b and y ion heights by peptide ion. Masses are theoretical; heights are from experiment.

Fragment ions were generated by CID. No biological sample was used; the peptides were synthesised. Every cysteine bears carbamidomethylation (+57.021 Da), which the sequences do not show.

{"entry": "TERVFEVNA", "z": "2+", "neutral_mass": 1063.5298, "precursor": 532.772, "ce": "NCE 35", "masses": [204.098,231.098,303.166,317.171,381.693,387.199,417.727,431.227,432.209,482.248,486.267,488.248,579.277,633.336,678.346,762.378,834.447,861.446,963.489,975.489], "heights": [0.202,0.016,0.089,0.001,0.018,0.062,0.060,0.131,0.080,0.001,0.075,1.000,0.036,0.167,0.034,0.256,0.039,0.627,0.001,0.007], "label": ["y2","b2","y3","b5^2","b6^2","b3","y7^2","b7^2","y4","y8^2","b4","b8^2","y5","b5","y6","b6","y7","b7","y8","b8"]}

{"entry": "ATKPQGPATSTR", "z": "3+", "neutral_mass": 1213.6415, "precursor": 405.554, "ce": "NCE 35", "masses": [151.097,173.092,175.119,182.103,232.627,263.653,268.145,276.167,292.164,301.187,316.672,340.690,345.182,363.199,376.208,398.240,409.212,426.732,457.738,464.246,470.248,520.772,521.786,526.298,535.283,572.309,583.320,632.336,680.373,689.358,751.410,817.416,852.457,914.469,939.489], "heights": [0.001,0.120,0.005,0.001,0.035,0.010,0.001,0.023,0.020,0.017,0.302,0.038,0.101,0.109,0.098,0.005,0.010,0.026,0.198,0.227,0.006,0.003,1.000,0.062,0.096,0.239,0.112,0.030,0.003,0.019,0.015,0.001,0.001,0.004,0.001], "label": ["b3^2","b2","y1","y3^2","y4^2","b5^2","y5^2","y2","b6^2","b3","y6^2","b7^2","y7^2","y3","b8^2","b4","y8^2","b9^2","y9^2","y4","b10^2","b11^2","y10^2","b5","y5","y11^2","b6","y6","b7","y7","b8","y8","b9","y9","b10"]}

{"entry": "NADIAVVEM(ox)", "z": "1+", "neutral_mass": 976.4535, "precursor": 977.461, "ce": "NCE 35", "masses": [295.096,301.114,394.164,414.198,485.235,493.233,564.270,584.304,677.354,683.372,792.381,812.415,863.418], "heights": [0.027,0.026,0.091,0.038,0.150,0.167,0.167,0.861,0.067,1.000,0.051,0.715,0.012], "label": ["y2","b3","y3","b4","b5","y4","y5","b6","y6","b7","y7","b8","y8"]}

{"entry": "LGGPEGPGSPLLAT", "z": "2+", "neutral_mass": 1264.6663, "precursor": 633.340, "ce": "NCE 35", "masses": [191.103,228.134,304.187,325.187,417.271,454.230,511.251,514.324,601.356,608.304,658.377,665.325,752.357,755.430,812.451,849.410,941.494,962.494,1038.547,1075.578,1146.615], "heights": [0.123,0.041,0.075,0.006,0.013,0.795,0.462,0.468,0.097,0.020,0.007,0.089,0.461,0.315,0.648,0.014,0.031,0.342,0.065,1.000,0.237], "label": ["y2","b3","y3","b4","y4","b5","b6","y5","y6","b7","y7","b8","b9","y8","y9","b10","y10","b11","y11","b12","b13"]}

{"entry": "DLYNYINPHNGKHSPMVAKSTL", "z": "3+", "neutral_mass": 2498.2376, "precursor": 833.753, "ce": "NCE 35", "masses": [233.150,260.160,320.182,375.215,392.182,423.741,448.277,467.257,506.225,519.314,535.787,618.382,628.345,651.299,669.288,685.366,715.347,749.423,753.896,782.372,783.876,802.422,827.392,846.475,859.444,896.415,915.986,933.507,941.439,990.973,993.468,997.517,1026.491,1054.539,1070.566,1090.539,1130.526,1134.055,1136.071,1184.579,1192.613,1198.661,1244.569,1255.683,1301.591,1369.726,1429.686,1506.785,1603.837,1653.777], "heights": [0.005,0.018,0.017,0.008,0.078,0.045,0.099,0.022,0.087,0.093,0.065,0.047,0.107,0.045,0.321,0.158,0.044,0.099,0.359,0.229,0.373,1.000,0.050,0.217,0.377,0.050,0.977,0.228,0.053,0.048,0.028,0.367,0.196,0.679,0.283,0.333,0.084,0.063,0.500,0.082,0.057,0.040,0.038,0.026,0.004,0.029,0.050,0.003,0.005,0.006], "label": ["y2","y5^2","y3","y7^2","b3","y8^2","y4","y9^2","b4","y5","y10^2","y6","y12^2","b11^2","b5","y13^2","b12^2","y7","y14^2","b6","b13^2","y15^2","b14^2","y8","y16^2","b7","y17^2","y9","b16^2","b17^2","b8","y18^2","b18^2","y19^2","y10","b19^2","b9","b20^2","y20^2","b21^2","y21^2","y11","b10","y12","b11","y13","b12","y14","y15","b14"]}

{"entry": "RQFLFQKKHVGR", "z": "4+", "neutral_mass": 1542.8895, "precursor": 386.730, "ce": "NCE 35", "masses": [143.087,156.761,166.108,175.119,199.459,216.621,232.140,234.638,242.157,273.163,284.844,285.167,298.685,316.852,331.209,333.866,346.698,359.550,362.732,371.561,405.237,410.727,420.584,426.762,432.235,438.259,457.267,463.270,468.268,500.296,538.822,545.319,556.838,596.363,607.351,630.372,685.396,692.388,694.401,724.458,820.446,852.516,948.541], "heights": [0.007,0.018,0.021,0.068,0.006,0.019,0.127,0.236,0.014,0.027,0.184,0.184,0.036,0.005,0.213,0.281,0.017,0.018,0.156,0.099,0.087,0.010,0.023,0.107,0.702,0.127,0.050,0.028,0.184,1.000,0.123,0.334,0.120,0.096,0.016,0.019,0.002,0.029,0.005,0.044,0.021,0.001,0.017], "label": ["b2^2","y4^3","y3^2","y1","y5^3","b3^2","y2","y4^2","y6^3","b4^2","y7^3","b2","y5^2","b7^3","y3","y8^3","b5^2","b8^3","y6^2","y9^3","b9^3","b6^2","y10^3","y7^2","b3","b10^3","b11^3","y11^3","y4","y8^2","b8^2","b4","y9^2","y5","b9^2","y10^2","b11^2","b5","y11^2","y6","b6","y7","b7"]}

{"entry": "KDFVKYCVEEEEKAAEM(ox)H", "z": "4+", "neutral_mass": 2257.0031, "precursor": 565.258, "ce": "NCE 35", "masses": [196.102,206.792,234.779,244.129,252.100,261.146,287.618,303.112,309.684,347.513,351.666,391.198,391.216,406.836,416.187,432.155,433.541,480.708,490.266,493.203,503.192,519.569,520.765,545.229,547.557,574.229,585.287,585.947,590.255,609.751,618.361,623.278,649.808,652.640,659.285,672.301,701.652,702.324,714.329,739.300,778.851,781.424,820.832,831.367,842.898,878.417,884.879,934.414,941.455,960.409,978.456,1040.523,1089.452,1169.566,1218.494,1298.609,1317.563,1427.651,1477.593,1556.694], "heights": [0.005,0.001,0.018,0.030,0.004,0.007,0.030,0.094,0.005,0.002,0.075,0.033,0.033,0.191,0.230,0.047,0.010,0.056,0.089,0.027,0.162,0.014,0.039,1.000,0.192,0.175,0.022,0.061,0.092,0.101,0.065,0.097,0.081,0.115,0.137,0.570,0.068,0.118,0.251,0.081,0.177,0.031,0.199,0.018,0.053,0.015,0.086,0.032,0.015,0.005,0.020,0.007,0.005,0.012,0.002,0.001,0.003,0.004,0.002,0.001], "label": ["b3^2","b5^3","y6^3","b2","y4^2","b6^3","y5^2","y2","b5^2","b8^3","y6^2","b3","b6^2","y10^3","y7^2","y3","b10^3","y8^2","b4","y12^3","y4","b12^3","b8^2","y9^2","y13^3","y5","b9^2","b14^3","y14^3","y10^2","b5","y15^3","b10^2","b16^3","y11^2","y16^3","b17^3","y6","b11^2","y12^2","b12^2","b6","y13^2","y7","b13^2","b14^2","y14^2","y15^2","b7","y8","b16^2","b8","y9","b9","y10","b10","y11","b11","y12","b12"]}

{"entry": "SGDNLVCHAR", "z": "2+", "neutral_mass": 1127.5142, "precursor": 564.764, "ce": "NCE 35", "masses": [175.119,246.156,260.088,321.661,374.131,378.203,383.215,435.224,442.190,477.709,487.215,492.738,521.248,543.246,586.283,642.314,746.314,755.398,869.441,883.373,954.410,984.468,1041.489], "heights": [0.050,0.099,0.029,0.020,0.072,0.027,0.236,0.530,0.116,0.009,0.230,0.210,0.087,1.000,0.077,0.850,0.033,0.166,0.056,0.094,0.081,0.011,0.001], "label": ["y1","y2","b3","y5^2","b4","y6^2","y3","y7^2","b8^2","b9^2","b5","y8^2","y9^2","y4","b6","y5","b7","y6","y7","b8","b9","y8","y9"]}

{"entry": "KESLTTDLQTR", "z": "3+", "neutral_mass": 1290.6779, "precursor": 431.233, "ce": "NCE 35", "masses": [173.092,175.119,202.616,258.145,259.158,276.167,280.158,316.672,330.682,345.177,367.196,388.195,404.225,417.719,444.737,458.261,474.261,508.767,517.309,559.290,559.309,582.299,632.336,660.356,733.384,775.383,834.432,888.467,1016.526], "heights": [0.005,0.087,0.030,0.048,0.177,0.360,0.109,0.254,0.035,0.029,0.385,0.424,1.000,0.114,0.837,0.163,0.013,0.428,0.401,0.408,0.408,0.117,0.284,0.176,0.127,0.350,0.001,0.043,0.001], "label": ["b3^2","y1","y3^2","b2","y4^2","y2","b5^2","y5^2","b6^2","b3","y6^2","b7^2","y3","y7^2","b8^2","b4","y8^2","b9^2","y4","b10^2","b5","y10^2","y5","b6","y6","b7","y7","b8","b9"]}

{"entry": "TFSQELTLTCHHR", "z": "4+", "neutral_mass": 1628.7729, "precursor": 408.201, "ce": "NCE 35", "masses": [150.417,156.593,175.119,225.122,237.443,249.123,275.138,305.137,308.820,312.178,336.155,346.515,355.661,389.529,412.203,432.216,462.727,464.214,510.249,519.269,583.790,593.257,609.267,647.820,659.808,691.336,706.341,710.315,728.338,764.870,807.388,920.472], "heights": [0.001,0.001,0.009,0.002,0.001,0.121,0.010,0.008,0.066,0.012,0.006,0.062,0.048,0.009,0.009,0.003,1.000,0.150,0.037,0.151,0.025,0.248,0.008,0.001,0.001,0.001,0.025,0.003,0.001,0.001,0.003,0.001], "label": ["y3^3","y2^2","y1","y3^2","y5^3","b2","y6^3","y4^2","y7^3","y2","b3","y8^3","y5^2","y9^3","y6^2","y10^3","y7^2","b4","y12^3","y8^2","y9^2","b5","y4","y10^2","b11^2","y11^2","b6","y5","b12^2","y12^2","b7","b8"]}

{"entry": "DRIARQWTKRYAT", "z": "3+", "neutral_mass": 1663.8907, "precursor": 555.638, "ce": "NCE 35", "masses": [191.103,193.113,272.135,306.682,319.685,354.166,370.208,370.712,385.219,456.257,463.751,510.267,514.275,527.277,578.323,605.328,612.358,638.362,640.847,656.373,697.389,737.905,739.410,740.416,773.423,775.439,925.489,926.495,1027.543,1053.548,1155.638], "heights": [0.016,0.003,0.103,0.264,0.012,0.017,0.013,0.130,0.051,0.148,0.119,0.498,0.091,0.118,0.131,0.082,0.092,0.427,0.236,0.131,1.000,0.084,0.199,0.095,0.098,0.015,0.121,0.056,0.002,0.118,0.002], "label": ["y2","b3^2","b2","b5^2","y5^2","y3","y6^2","b6^2","b3","b4","b7^2","y4","b8^2","y8^2","b9^2","y9^2","b5","y5","y10^2","b10^2","y11^2","b11^2","y6","b6","b12^2","y12^2","y7","b7","b8","y8","b9"]}

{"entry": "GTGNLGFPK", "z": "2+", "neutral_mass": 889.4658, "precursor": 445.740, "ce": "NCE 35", "masses": [147.113,159.076,216.098,244.166,281.173,330.141,338.195,366.706,391.234,417.229,443.225,448.255,500.246,561.340,647.315,675.382,732.404,744.367,833.452], "heights": [0.050,0.151,0.004,1.000,0.002,0.056,0.004,0.098,0.219,0.134,0.001,0.029,0.050,0.149,0.188,0.073,0.677,0.027,0.001], "label": ["y1","b2","b3","y2","y5^2","b4","y6^2","y7^2","y3","y8^2","b5","y4","b6","y5","b7","y6","y7","b8","y8"]}

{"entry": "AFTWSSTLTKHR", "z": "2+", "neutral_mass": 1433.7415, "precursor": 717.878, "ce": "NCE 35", "masses": [219.113,312.178,320.160,378.230,421.746,440.273,465.262,506.240,541.320,558.301,562.293,593.272,608.825,630.822,654.405,680.304,682.359,755.452,781.352,842.484,894.436,929.516,995.483,1115.596,1123.578,1216.643,1260.637], "heights": [0.027,0.377,0.150,0.004,0.022,0.217,0.114,0.029,0.487,0.510,0.014,0.044,0.950,0.024,0.369,0.023,0.223,0.357,0.025,0.639,0.078,1.000,0.052,0.309,0.043,0.151,0.024], "label": ["b2","y2","b3","y6^2","y7^2","y3","y8^2","b4","y4","y9^2","b10^2","b5","y10^2","b11^2","y5","b6","y11^2","y6","b7","y7","b8","y8","b9","y9","b10","y10","b11"]}